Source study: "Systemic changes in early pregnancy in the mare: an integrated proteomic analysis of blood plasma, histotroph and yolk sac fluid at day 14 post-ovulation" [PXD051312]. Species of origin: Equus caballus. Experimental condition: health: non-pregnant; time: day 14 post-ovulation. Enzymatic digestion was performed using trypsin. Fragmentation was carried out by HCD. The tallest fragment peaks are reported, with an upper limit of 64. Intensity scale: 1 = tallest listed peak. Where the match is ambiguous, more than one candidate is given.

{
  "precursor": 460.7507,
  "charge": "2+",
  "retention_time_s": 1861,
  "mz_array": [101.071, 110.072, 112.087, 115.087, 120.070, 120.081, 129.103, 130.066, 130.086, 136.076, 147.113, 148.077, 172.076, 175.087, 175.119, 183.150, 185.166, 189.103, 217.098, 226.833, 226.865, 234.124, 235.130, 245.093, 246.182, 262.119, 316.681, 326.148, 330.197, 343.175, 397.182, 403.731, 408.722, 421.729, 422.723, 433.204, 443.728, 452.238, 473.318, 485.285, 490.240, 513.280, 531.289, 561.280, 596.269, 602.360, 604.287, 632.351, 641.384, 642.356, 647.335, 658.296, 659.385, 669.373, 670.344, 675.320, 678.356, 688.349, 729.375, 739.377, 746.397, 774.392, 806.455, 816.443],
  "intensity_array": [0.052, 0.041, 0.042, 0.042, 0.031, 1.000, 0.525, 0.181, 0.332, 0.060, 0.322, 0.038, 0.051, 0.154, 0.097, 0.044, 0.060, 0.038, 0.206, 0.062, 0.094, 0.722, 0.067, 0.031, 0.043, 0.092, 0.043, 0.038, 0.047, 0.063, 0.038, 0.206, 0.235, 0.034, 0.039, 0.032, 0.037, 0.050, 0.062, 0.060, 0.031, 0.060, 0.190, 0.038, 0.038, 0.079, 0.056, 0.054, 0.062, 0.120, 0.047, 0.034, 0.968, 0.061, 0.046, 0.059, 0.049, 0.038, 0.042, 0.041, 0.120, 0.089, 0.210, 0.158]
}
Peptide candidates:
  NFGERAVK: 0.99
PTMs: none | Chemical formula: C40H65N13O12 | Error: -0.8 ppm | Share of listed intensity explained: 66% | Cleavages seen: 7 of 7 | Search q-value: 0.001 | Organism: Equus caballus | Specificity: one end was not made by the enzyme
Fragment matches: 120.081 is imm F, 659.385 is y6, 234.124 is a2, 129.103 is y1-H2O, 130.086 is y1-NH3, 147.113 is y1, 806.455 is y7, 403.731 is y7^2, 642.356 is y6-NH3, 746.397 is a7, 262.119 is b2, 774.392 is b7, 602.360 is y5, 235.130 is a2 iso1, 343.175 is internal GER, 473.318 is y4, 675.320 is b6, 604.287 is b5, 452.238 is prec-NH3^2, 330.197 is y6^2, 246.182 is y2, 112.087 is imm R-NH3, 658.296 is b6-NH3, 490.240 is internal FGER, 245.093 is b2-NH3